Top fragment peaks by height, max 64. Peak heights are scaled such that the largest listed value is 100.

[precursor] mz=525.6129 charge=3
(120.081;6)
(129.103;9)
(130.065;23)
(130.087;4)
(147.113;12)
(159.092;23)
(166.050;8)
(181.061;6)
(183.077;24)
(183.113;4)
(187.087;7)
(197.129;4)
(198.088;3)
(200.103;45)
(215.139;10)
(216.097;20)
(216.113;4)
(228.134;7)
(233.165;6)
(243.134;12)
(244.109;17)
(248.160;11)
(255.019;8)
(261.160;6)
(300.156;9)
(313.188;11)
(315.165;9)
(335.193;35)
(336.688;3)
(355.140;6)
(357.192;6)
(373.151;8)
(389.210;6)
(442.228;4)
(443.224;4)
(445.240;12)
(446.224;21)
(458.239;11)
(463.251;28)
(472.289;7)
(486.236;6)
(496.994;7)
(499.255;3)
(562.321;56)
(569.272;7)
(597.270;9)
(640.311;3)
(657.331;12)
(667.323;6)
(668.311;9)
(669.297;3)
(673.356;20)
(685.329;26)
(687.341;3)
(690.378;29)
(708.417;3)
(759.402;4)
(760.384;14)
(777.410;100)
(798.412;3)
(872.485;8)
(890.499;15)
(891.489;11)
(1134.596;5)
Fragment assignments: 147.113 y1 +K; 248.160 y2 +T; 335.193 y3 +S; 463.251 y4 +Q; 562.321 y5 +V; 690.378 y6 +Q; 777.410 y7 +S; 389.210 y7^2+; 890.499 y8 +L; 200.103 b2 +AQ; 313.188 b3 +L; 442.228 b4 +E; 499.255 b5 +G; 685.329 b6 +W; 798.412 b7 +L; 129.103 y1-H2O; 130.087 y1-NH3; 159.092 y3-H2O^2+; 445.240 y4-H2O; 446.224 y4-NH3; 673.356 y6-NH3; 336.688 y6-H2O^2+; 759.402 y7-H2O; 760.384 y7-NH3; 872.485 y8-H2O; 183.077 b2-NH3; 667.323 b6-H2O; 668.311 b6-NH3; 198.088 int(SQ-H2O); 215.139 int(LE-CO); 216.097 int(SQ); 216.113 int(GW-CO); 228.134 int(QV); 243.134 int(LE); 244.109 int(GW); 300.156 int(LEG); 315.165 int(SQV); 355.140 int(EGW-H2O); 357.192 int(GWL); 373.151 int(EGW); 443.224 int(SQVQ); 486.236 int(LEGW)
Suggested sequence: AQLEGWLSQVQSTK - 99%
Modifications: none; Formula: C69H111N19O23; Monoisotopic mass: 1573.8100 Da; Explained intensity: 81%; Cleavages seen: 12 of 13; Source protein: Protein MEMO1 (MEMO1, Q9Y316); Residues: 26-39; Taxon: Homo sapiens; Observed mass: 1573.817 Da; Residues whose order the peaks leave open: A1-Q2

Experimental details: In terms of species, the sample is from Homo sapiens. Precursors were fragmented using HCD.